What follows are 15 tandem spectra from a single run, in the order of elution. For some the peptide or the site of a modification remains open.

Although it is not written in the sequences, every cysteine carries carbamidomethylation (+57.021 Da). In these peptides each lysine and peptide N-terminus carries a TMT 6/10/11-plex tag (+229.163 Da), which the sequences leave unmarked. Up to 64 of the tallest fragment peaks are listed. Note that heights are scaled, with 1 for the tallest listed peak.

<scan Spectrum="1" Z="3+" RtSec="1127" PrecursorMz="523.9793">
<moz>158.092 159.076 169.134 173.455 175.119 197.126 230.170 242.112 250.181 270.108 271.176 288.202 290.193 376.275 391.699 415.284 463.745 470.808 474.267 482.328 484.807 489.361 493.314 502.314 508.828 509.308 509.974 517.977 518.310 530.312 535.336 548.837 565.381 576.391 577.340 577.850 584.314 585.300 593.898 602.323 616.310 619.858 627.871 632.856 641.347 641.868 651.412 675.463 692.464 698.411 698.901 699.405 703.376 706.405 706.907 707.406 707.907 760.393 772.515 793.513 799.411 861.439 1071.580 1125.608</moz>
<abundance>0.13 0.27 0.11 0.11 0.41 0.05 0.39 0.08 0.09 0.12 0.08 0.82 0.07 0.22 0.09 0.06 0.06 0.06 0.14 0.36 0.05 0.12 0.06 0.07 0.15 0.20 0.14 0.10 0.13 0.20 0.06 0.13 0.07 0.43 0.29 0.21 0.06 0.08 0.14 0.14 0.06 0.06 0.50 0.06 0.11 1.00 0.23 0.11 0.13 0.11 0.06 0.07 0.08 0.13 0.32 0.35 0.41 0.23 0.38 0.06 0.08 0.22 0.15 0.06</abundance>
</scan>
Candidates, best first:
- LRPLTGTQGEIR, 99%
Elemental formula: C65[13C]4H121N20[15N]O20
Theoretical neutral mass: 1568.9201 Da
Precursor error: -2.6 ppm
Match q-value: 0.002
Measured neutral mass: 1568.916 Da
Order not fixed by the main ion series: L1-R2, P3-L4, G9-E10
Identified fragments: 158.09 = y(1)-17 | 159.08 = int(TG) | 175.12 = y(1) | 230.17 = tag ion | 250.18 = b(2)^2 | 271.18 = y(2)-17 | 288.20 = y(2) | 290.19 = b(3)-17^2 | 474.27 = y(4) | 482.33 = b(2)-17 | 484.81 = b(7)^2 | 517.98 = p-18^3 | 518.31 = p-17^3 | 548.84 = b(8)^2 | 584.31 = y(5)-18 | 585.30 = y(5)-17 | 602.32 = y(5) | 641.87 = b(10)^2 | 692.46 = b(4)-17 | 698.41 = b(11)^2 | 703.38 = y(6) | 760.39 = y(7) | 793.51 = b(5)-17 | 861.44 = y(8) | 1071.58 = y(10)

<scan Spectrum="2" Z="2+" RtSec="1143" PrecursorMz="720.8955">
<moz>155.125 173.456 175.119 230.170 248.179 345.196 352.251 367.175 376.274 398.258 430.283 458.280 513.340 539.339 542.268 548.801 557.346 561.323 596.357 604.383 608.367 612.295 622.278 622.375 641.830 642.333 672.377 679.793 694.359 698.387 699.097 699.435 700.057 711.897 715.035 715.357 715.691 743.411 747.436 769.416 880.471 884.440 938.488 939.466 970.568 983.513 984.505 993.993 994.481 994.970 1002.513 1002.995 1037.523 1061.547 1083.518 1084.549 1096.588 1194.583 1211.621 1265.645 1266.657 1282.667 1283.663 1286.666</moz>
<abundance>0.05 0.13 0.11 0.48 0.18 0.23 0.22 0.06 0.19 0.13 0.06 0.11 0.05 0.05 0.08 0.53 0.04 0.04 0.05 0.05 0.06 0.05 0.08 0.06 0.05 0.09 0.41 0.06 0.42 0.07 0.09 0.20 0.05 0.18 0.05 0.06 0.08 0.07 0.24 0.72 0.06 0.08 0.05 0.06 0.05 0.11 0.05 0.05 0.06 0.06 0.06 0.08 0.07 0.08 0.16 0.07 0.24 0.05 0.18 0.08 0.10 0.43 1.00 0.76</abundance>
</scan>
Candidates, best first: unknown
Measured neutral mass: 1439.776 Da

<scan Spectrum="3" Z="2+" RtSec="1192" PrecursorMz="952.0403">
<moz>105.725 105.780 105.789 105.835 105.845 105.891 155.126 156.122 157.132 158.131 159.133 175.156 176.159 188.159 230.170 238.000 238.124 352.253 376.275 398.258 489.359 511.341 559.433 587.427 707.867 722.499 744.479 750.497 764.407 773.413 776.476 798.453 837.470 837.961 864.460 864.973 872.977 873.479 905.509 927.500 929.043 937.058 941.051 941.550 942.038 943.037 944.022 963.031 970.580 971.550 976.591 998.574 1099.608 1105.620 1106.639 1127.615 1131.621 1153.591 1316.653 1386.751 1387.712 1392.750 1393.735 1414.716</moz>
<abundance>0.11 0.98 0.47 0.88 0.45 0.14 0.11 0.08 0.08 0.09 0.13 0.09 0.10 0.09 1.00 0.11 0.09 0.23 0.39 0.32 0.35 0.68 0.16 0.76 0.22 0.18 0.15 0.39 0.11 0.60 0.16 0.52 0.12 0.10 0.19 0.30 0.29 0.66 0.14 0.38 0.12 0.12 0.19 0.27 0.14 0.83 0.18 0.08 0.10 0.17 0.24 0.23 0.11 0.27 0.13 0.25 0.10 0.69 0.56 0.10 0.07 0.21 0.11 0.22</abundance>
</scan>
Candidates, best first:
- KYPEEASELK + a sodium ion in place of a proton (+21.982 Da) (site open), 90%
Measured neutral mass: 1902.066 Da
Identified fragments: 230.17 = tag ion | 376.28 = y(1) | 489.36 = y(2) | 559.43 = a(1) | 587.43 = b(1) | 707.87 = b(8)^2 | 722.50 = a(2) | 750.50 = b(2) | 764.41 = b(9)^2 | 798.45 = y(5) | 927.50 = y(6) | 943.04 = p-18^2 | 976.59 = b(4) | 1105.62 = b(5) | 1153.59 = y(8) | 1316.65 = y(9) | 1414.72 = b(8)

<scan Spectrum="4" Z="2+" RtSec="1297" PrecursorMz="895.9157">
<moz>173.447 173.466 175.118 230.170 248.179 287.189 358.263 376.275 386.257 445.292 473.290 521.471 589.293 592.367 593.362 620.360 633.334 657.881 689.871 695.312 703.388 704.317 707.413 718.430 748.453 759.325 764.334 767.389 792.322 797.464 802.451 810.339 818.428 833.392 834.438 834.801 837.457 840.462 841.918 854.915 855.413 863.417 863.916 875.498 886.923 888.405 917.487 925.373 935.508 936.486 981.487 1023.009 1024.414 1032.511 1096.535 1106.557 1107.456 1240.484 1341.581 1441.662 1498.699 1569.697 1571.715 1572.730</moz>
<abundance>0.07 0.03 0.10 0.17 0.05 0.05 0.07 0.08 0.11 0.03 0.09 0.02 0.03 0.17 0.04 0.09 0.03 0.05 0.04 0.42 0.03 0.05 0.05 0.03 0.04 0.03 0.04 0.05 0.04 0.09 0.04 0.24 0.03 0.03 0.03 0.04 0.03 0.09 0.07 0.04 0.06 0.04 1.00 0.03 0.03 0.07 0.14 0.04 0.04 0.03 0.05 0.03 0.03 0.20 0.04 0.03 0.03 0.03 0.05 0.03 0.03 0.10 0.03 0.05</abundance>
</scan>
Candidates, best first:
- GVSFM[+15.9949]VDN[+0.9840]CSTTAR, 99%
Elemental formula: C70[13C]4H120N19[15N]O27S2
Theoretical neutral mass: 1789.8178 Da
Precursor error: -0.5 ppm
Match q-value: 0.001
Measured neutral mass: 1789.817 Da
Order not fixed by the main ion series: C9-A13
Identified fragments: 175.12 = y(1) | 230.17 = tag ion | 287.19 = b(1) | 358.26 = a(2) | 386.26 = b(2) | 445.29 = a(3) | 473.29 = b(3) | 592.37 = a(4) | 620.36 = b(4) | 695.31 = y(6) | 767.39 = b(5) | 792.32 = y(7)-18 | 810.34 = y(7) | 863.92 = p-64^2 | 886.92 = p-18^2 | 917.49 = b(7)-64 | 925.37 = y(8) | 981.49 = b(7) | 1032.51 = b(8)-64

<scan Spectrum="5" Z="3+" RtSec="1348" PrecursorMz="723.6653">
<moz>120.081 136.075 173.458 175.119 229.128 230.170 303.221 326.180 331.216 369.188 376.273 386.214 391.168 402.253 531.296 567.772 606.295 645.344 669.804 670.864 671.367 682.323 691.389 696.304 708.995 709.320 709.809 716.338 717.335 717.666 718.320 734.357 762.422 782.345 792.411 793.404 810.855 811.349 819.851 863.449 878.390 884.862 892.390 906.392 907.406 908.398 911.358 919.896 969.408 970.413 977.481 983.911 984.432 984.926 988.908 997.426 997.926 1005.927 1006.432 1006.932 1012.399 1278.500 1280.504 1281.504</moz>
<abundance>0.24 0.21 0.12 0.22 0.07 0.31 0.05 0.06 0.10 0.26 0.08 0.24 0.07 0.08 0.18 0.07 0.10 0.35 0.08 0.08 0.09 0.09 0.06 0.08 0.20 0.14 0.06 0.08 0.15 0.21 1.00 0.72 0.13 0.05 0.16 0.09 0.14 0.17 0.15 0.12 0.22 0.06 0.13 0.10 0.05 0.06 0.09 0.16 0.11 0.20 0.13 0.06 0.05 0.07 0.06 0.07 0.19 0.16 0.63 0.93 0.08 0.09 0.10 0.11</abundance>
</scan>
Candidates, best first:
- TAENFANYTGDQGYPGGR + a sodium ion in place of a proton (+21.982 Da) (site open), 90%
Measured neutral mass: 2167.974 Da
Identified fragments: 120.08 = imm F | 136.08 = imm Y | 175.12 = y(1) | 230.17 = tag ion | 303.22 = a(1) | 331.22 = b(1) | 369.19 = y(4)-17 | 386.21 = y(4) | 402.25 = b(2) | 531.30 = b(3) | 606.30 = y(6) | 645.34 = b(4) | 717.34 = y(7)-17 | 717.67 = p-18^3 | 734.36 = y(7) | 792.41 = b(5) | 810.86 = y(15)-18^2 | 811.35 = y(15)-17^2 | 819.85 = y(15)^2 | 863.45 = b(6) | 911.36 = y(9)-17 | 919.90 = y(17)^2 | 977.48 = b(7) | 1012.40 = y(10)-17

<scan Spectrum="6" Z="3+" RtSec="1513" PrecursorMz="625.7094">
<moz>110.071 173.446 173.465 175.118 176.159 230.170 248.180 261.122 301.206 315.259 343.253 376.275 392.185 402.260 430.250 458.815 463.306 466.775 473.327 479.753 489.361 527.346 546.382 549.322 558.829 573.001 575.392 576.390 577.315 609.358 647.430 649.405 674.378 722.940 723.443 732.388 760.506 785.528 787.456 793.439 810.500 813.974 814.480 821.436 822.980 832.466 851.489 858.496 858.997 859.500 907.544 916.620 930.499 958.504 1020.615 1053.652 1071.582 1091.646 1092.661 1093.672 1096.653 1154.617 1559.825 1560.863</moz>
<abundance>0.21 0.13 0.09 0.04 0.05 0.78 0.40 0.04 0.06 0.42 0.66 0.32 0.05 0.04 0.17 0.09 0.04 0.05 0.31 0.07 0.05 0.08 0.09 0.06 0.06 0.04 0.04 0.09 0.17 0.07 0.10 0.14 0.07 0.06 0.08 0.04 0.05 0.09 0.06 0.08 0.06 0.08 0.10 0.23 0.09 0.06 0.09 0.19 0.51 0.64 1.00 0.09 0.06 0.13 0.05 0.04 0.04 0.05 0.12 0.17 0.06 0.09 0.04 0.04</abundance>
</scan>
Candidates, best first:
- LYSEVHLLNSLK picked at isotope +1, 75%
- another sequence or form, 25%
Measured neutral mass: 1874.106 Da (M+1 peak)
Identified fragments: 110.07 = imm H | 230.17 = tag ion | 315.26 = a(1) | 343.25 = b(1) | 376.28 = y(1) | 402.26 = y(5)^2 | 489.36 = y(2) | 576.39 = y(3) | 916.62 = y(6) | 958.50 = b(6) | 1053.65 = y(7) | 1071.58 = b(7)

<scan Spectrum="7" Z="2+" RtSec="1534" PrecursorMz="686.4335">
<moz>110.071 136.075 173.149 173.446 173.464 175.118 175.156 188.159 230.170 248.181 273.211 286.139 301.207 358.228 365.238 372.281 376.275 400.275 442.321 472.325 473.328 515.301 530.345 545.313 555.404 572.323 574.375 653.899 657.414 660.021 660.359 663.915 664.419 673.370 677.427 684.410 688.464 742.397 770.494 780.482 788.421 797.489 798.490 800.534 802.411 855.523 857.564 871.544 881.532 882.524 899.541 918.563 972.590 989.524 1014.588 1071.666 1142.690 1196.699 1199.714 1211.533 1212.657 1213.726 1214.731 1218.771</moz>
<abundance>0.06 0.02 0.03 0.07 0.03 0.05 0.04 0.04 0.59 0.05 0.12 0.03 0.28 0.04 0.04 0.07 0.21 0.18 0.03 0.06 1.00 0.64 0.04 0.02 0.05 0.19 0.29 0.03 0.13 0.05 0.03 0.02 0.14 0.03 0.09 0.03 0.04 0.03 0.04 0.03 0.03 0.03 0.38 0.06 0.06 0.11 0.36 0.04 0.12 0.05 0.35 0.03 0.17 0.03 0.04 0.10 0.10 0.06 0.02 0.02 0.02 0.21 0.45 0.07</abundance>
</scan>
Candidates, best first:
- AVN[+0.9840]GLLTPK, 99%
Elemental formula: C57[13C]8H112N12[15N]2O17
Theoretical neutral mass: 1370.8539 Da
Precursor error: -1.1 ppm
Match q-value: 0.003
Measured neutral mass: 1370.852 Da
Order not fixed by the main ion series: none
Identified fragments: 230.17 = tag ion | 273.21 = a(1) | 286.14 = int(N[+0.9840]GL) | 301.21 = b(1) | 372.28 = a(2) | 376.28 = y(1) | 400.28 = b(2) | 473.33 = y(2) | 515.30 = b(3) | 572.32 = b(4) | 574.38 = y(3) | 677.43 = p-18^2 | 770.49 = a(6) | 780.48 = b(6)-18 | 798.49 = b(6) | 857.56 = y(6) | 871.54 = a(7) | 881.53 = b(7)-18 | 899.54 = b(7) | 972.59 = y(7) | 1071.67 = y(8)

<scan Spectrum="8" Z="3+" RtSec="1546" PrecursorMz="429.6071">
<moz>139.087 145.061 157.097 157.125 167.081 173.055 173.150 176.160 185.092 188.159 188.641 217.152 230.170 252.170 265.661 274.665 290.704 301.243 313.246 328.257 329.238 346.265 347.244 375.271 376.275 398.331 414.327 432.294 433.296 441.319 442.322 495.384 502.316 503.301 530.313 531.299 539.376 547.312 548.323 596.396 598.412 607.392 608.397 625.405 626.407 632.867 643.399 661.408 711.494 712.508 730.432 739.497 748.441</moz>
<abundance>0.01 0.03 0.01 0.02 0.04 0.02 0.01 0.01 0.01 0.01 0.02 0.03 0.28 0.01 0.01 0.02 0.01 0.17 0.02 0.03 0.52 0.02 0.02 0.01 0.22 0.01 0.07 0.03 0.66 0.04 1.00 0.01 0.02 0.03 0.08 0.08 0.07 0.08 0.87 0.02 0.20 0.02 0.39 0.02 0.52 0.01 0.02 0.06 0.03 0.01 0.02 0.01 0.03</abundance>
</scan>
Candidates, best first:
- VLPSLN[+0.9840]GK, 99%
Elemental formula: C53[13C]8H105N11[15N]2O16
Theoretical neutral mass: 1285.8011 Da
Precursor error: -1.3 ppm
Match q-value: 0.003
Measured neutral mass: 1285.799 Da
Order not fixed by the main ion series: none
Identified fragments: 145.06 = int(N[+0.9840]G-28) | 157.10 = int(PS-28) | 167.08 = int(PS-18) | 173.06 = int(N[+0.9840]G) | 185.09 = int(PS) | 188.64 = y(1)^2 | 217.15 = y(2)^2 | 230.17 = tag ion | 274.67 = y(3)^2 | 301.24 = a(1) | 329.24 = b(1) | 376.28 = y(1) | 414.33 = a(2) | 433.30 = y(2) | 442.32 = b(2) | 530.31 = y(3)-18 | 531.30 = y(3)-17 | 539.38 = b(3) | 548.32 = y(3) | 598.41 = a(4) | 608.40 = b(4)-18 | 626.41 = b(4) | 643.40 = y(4)-18 | 661.41 = y(4) | 711.49 = a(5) | 730.43 = y(5)-18 | 739.50 = b(5) | 748.44 = y(5)

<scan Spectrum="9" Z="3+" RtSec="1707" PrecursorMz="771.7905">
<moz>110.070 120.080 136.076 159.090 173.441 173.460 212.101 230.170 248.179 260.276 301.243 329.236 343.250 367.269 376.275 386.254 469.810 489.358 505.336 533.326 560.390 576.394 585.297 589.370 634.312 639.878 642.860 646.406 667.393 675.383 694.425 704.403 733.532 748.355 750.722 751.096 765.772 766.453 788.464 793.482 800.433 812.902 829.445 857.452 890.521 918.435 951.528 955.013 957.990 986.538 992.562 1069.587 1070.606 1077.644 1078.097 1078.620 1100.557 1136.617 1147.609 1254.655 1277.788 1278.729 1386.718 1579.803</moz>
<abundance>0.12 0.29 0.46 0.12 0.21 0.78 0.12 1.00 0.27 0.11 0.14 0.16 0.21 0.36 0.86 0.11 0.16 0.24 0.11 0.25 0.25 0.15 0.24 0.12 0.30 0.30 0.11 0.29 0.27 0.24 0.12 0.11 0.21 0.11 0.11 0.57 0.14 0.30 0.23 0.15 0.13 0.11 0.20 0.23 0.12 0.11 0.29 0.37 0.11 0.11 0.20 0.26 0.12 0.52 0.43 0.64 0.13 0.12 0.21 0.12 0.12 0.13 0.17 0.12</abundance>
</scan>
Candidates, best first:
- VGFIFNQTVTQDKK picked at isotope +1, 99%
Elemental formula: C98[13C]12H177N22[15N]3O28
Theoretical neutral mass: 2311.3509 Da
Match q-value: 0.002
Measured neutral mass: 2312.350 Da (M+1 peak)
Order not fixed by the main ion series: N6-Q7, T10-D12
Identified fragments: 120.08 = imm F | 230.17 = tag ion | 301.24 = a(1) | 329.24 = b(1) | 367.27 = y(2)^2 | 376.28 = y(1) | 386.25 = b(2) | 505.34 = a(3) | 533.33 = b(3) | 646.41 = b(4) | 694.43 = y(8)-18^2 | 733.53 = y(2) | 765.77 = p-17^3 | 793.48 = b(5) | 890.52 = y(11)^2 | 992.56 = y(13)^2 | 1077.64 = y(5) | 1136.62 = b(8) | 1277.79 = y(7) | 1579.80 = b(12)

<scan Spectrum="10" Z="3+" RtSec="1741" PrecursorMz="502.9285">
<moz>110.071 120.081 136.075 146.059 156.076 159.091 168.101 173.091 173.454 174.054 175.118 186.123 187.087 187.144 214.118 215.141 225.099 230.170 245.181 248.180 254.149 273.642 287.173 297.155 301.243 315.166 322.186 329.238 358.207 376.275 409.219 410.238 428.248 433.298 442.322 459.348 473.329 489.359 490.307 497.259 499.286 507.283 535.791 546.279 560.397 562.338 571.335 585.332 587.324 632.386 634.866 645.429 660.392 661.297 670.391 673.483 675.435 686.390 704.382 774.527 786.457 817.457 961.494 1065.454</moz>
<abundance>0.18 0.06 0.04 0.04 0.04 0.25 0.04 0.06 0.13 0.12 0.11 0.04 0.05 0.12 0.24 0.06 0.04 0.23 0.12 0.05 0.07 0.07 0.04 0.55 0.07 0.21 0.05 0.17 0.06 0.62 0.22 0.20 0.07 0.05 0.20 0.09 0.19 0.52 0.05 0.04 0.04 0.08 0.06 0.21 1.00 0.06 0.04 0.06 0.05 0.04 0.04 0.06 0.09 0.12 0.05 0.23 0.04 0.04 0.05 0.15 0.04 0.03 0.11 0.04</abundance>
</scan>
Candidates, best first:
- VLW[+31.9898]WDHSFR, 85%
- another sequence or form, 15%
Elemental formula: C69[13C]4H100N17[15N]O17
Theoretical neutral mass: 1505.7618 Da
Precursor error: +1.2 ppm
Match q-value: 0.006
Measured neutral mass: 1505.764 Da
Order not fixed by the main ion series: W4-D5
Identified fragments: 110.07 = imm H | 120.08 = imm F | 159.09 = imm W | 175.12 = y(1) | 230.17 = tag ion | 273.64 = y(4)^2 | 301.24 = a(1) | 322.19 = y(2) | 329.24 = b(1) | 409.22 = y(3) | 442.32 = b(2) | 546.28 = y(4) | 660.39 = b(3) | 961.49 = b(5) | 1065.45 = y(7)

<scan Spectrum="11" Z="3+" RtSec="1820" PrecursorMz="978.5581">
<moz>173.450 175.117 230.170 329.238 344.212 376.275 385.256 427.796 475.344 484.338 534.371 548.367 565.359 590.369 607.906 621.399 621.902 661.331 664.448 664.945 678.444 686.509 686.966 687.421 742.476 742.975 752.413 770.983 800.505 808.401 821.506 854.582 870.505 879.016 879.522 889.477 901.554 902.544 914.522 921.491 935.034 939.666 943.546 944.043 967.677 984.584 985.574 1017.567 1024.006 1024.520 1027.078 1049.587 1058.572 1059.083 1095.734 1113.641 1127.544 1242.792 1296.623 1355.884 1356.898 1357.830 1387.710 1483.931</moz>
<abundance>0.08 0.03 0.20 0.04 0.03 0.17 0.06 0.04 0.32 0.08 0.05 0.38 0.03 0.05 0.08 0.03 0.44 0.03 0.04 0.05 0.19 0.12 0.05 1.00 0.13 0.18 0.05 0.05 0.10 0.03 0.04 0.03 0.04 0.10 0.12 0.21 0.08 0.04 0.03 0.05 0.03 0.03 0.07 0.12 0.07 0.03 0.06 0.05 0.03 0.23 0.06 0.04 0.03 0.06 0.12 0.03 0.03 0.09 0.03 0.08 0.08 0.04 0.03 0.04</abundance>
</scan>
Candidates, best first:
- VKPALQFIQGTDEM[+15.9949]TIPDVK, 99%
Elemental formula: C124[13C]12H224N27[15N]3O38S
Theoretical neutral mass: 2932.6552 Da
Precursor error: -0.9 ppm
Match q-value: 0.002
Measured neutral mass: 2932.652 Da
Order not fixed by the main ion series: K2-A4
Identified fragments: 230.17 = tag ion | 329.24 = b(1) | 344.21 = y(4)^2 | 376.28 = y(1) | 427.80 = b(4)^2 | 475.34 = y(2) | 484.34 = b(5)^2 | 548.37 = b(6)^2 | 590.37 = y(3) | 621.90 = b(7)^2 | 678.44 = b(8)^2 | 687.42 = y(4) | 742.48 = b(9)^2 | 742.98 = b(9)^2 M+1 | 770.98 = b(10)^2 | 800.51 = y(5) | 821.51 = b(11)^2 | 854.58 = b(4) | 870.51 = b(12)-17^2 | 879.02 = b(12)^2 | 879.52 = b(12)^2 M+1 | 901.55 = y(6) | 935.03 = b(13)-17^2 | 943.55 = b(13)^2 | 944.04 = b(13)^2 M+1 | 967.68 = b(5) | 984.58 = y(7)-64 | 1058.57 = b(15)-18^2 | 1059.08 = b(15)-17^2 | 1095.73 = b(6) | 1242.79 = b(7) | 1355.88 = b(8) | 1356.90 = b(8) M+1 | 1483.93 = b(9)

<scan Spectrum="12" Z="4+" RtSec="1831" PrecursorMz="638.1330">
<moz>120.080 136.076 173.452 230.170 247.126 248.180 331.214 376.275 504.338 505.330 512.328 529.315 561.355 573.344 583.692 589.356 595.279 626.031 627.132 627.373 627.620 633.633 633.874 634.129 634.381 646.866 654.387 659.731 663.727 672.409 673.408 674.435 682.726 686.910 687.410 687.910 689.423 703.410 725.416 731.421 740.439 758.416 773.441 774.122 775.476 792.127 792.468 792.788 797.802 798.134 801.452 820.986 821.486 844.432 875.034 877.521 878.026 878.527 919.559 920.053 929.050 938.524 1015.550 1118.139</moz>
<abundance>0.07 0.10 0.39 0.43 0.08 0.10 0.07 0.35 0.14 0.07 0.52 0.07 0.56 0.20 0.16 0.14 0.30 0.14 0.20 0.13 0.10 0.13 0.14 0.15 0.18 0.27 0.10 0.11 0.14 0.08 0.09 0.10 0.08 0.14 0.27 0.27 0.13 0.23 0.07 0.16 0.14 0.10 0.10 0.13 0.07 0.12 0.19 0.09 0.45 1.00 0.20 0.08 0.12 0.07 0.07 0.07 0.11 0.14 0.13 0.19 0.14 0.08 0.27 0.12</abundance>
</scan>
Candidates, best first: no peptide assigned
Measured neutral mass: 2548.503 Da

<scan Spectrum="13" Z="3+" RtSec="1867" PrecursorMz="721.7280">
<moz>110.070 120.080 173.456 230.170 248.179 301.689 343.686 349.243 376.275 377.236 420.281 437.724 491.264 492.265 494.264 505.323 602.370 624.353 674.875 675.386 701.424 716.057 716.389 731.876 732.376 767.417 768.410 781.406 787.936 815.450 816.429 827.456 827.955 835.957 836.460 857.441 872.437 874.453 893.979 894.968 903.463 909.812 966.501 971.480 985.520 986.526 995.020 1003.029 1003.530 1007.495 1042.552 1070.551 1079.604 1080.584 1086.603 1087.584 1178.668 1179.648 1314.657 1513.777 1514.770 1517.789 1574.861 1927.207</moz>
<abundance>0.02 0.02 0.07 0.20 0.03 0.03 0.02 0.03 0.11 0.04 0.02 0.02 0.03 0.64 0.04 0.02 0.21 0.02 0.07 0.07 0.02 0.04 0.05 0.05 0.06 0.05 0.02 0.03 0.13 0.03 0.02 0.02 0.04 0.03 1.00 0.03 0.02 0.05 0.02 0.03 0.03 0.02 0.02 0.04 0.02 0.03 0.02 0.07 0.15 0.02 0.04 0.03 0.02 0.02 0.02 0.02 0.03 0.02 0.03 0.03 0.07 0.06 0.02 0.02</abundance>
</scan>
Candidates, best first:
- FDPPEGIVIENVPEK, carrying a sodium ion in place of a proton (+21.982 Da) at an undetermined site, 90%
Measured neutral mass: 2162.162 Da
Identified fragments: 120.08 = imm F | 230.17 = tag ion | 301.69 = y(3)^2 | 349.24 = a(1) | 376.28 = y(1) | 377.24 = b(1) | 492.27 = b(2) | 494.26 = int(PPEGI) | 505.32 = y(2) | 602.37 = y(3) | 674.88 = y(10)^2 | 716.06 = p-17^3 | 716.39 = p-17^3 M+1 | 787.94 = y(12)^2 | 827.46 = y(13)-18^2 | 827.96 = y(13)-17^2 | 836.46 = y(13)^2 | 872.44 = b(6) | 893.98 = y(14)^2 | 966.50 = y(6) | 985.52 = b(7) | 1079.60 = y(7) | 1178.67 = y(8) | 1179.65 = b(9)-18 | 1574.86 = y(12)

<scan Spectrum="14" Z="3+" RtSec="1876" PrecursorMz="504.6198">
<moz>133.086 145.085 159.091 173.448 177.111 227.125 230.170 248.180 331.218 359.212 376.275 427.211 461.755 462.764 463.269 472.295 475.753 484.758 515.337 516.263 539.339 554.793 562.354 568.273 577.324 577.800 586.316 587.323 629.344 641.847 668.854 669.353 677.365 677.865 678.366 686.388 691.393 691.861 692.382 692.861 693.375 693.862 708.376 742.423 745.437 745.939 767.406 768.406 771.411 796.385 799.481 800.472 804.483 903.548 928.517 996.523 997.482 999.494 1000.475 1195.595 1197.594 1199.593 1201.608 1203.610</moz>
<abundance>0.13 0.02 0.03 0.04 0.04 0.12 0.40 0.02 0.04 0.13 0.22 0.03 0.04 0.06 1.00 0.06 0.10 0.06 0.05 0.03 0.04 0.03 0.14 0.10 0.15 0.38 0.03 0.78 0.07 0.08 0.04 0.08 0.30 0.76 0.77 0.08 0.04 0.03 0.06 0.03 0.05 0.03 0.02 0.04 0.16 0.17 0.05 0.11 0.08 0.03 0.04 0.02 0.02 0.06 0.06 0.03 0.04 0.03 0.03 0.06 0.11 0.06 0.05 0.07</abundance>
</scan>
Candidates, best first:
- EIDVIEWK with a sodium ion in place of a proton (+21.982 Da) (unlocalised), 90%
Measured neutral mass: 1510.838 Da
Identified fragments: 159.09 = imm W | 230.17 = tag ion | 331.22 = a(1) | 359.21 = b(1) | 376.28 = y(1) | 463.27 = y(5)^2 | 472.30 = b(2) | 562.35 = y(2) | 577.32 = y(7)^2 | 587.32 = b(3) | 686.39 = b(4) | 799.48 = b(5)

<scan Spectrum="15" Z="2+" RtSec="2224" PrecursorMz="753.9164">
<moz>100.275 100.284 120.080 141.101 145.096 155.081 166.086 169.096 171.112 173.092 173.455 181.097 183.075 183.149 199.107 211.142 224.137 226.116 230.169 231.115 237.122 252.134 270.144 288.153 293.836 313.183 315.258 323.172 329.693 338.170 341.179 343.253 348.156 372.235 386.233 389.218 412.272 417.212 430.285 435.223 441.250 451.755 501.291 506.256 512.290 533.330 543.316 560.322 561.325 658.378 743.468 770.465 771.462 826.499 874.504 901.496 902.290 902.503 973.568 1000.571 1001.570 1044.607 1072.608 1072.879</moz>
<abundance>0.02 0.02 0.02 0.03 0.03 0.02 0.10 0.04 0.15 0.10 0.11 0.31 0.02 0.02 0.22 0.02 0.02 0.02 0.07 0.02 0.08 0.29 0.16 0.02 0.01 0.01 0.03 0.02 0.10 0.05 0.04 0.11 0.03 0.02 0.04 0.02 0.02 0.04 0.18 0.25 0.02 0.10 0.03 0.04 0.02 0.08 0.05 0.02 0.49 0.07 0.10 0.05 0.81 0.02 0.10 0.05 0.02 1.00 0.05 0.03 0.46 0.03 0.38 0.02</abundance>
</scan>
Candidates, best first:
- ISMPIMVAPTAF, 99%
Elemental formula: C67[13C]4H116N13[15N]O17S2
Theoretical neutral mass: 1505.8189 Da
Precursor error: -0.4 ppm
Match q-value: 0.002
Measured neutral mass: 1505.818 Da
Order not fixed by the main ion series: none
Identified fragments: 120.08 = imm F | 141.10 = int(AP-28) | 145.10 = int(TA-28) | 155.08 = int(TA-18) | 166.09 = y(1) | 169.10 = int(AP) | 171.11 = int(VA) | 173.09 = int(TA) | 181.10 = int(PT-18) | 183.15 = int(PI-28) | 199.11 = int(PT) | 211.14 = int(PI) | 230.17 = tag ion | 231.12 = int(MV) | 237.12 = y(2) | 252.13 = int(APT-18) | 270.14 = int(APT) | 315.26 = a(1) | 338.17 = y(3) | 341.18 = int(APTA) | 343.25 = b(1) | 412.27 = b(2)-18 | 417.21 = y(4)-18 | 430.29 = b(2) | 435.22 = y(4) | 441.25 = int(PIMV) | 506.26 = y(5) | 512.29 = int(PIMVA) | 533.33 = a(3) | 543.32 = b(3)-18 | 561.33 = b(3) | 658.38 = b(4) | 743.47 = a(5) | 771.46 = b(5) | 874.50 = a(6) | 902.50 = b(6) | 1001.57 = b(7) | 1044.61 = a(8) | 1072.61 = b(8)

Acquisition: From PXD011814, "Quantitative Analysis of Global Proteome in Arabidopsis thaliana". The sample under study is from Arabidopsis thaliana. Quantitative proteomics of Arabidopsis thaliana seedlings comparing the gr1 mutant with wild type. Samples were TMT 6-plex labelled, pooled and fractionated by high pH reverse-phase HPLC, so each run is one fraction of the mixed sample. Liquid nitrogen grinding, urea lysis, TCA precipitation, trypsin digestion, TMT 6-plex labelling, high pH RP-HPLC into 18 fractions, nanoLC-MS/MS on Q Exactive with EASY-nLC 1000. Sample details: material: seedling. Proteolysis: trypsin. Peptides were fragmented with HCD and the spectra were recorded on Q Exactive.